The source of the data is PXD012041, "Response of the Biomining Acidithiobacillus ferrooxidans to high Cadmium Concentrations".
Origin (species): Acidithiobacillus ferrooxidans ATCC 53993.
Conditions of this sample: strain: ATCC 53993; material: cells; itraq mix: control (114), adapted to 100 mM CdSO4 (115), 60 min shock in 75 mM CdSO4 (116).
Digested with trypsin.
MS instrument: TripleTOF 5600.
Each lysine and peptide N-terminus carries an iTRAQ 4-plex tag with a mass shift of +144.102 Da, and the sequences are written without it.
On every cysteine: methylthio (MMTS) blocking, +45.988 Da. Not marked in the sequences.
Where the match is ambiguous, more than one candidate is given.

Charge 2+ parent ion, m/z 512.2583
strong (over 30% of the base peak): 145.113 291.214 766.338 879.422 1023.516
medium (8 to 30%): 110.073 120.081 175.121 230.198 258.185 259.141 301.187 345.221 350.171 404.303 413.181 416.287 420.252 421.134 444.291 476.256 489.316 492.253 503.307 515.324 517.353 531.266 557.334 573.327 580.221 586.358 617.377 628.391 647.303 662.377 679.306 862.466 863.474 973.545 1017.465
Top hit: LSVAANCR - 99%
PTMs: only the fixed ones | Monoisotopic mass: 1022.5123 Da | Explained intensity: 36% | Bond coverage: 6 of 7 | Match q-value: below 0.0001
Matched peaks:
175.121,y1
230.198,a1
345.221,b2
421.134,y3-17
444.291,b3
515.324,b4
580.221,y5
586.358,b5
679.306,y6
766.338,y7
1023.516,parent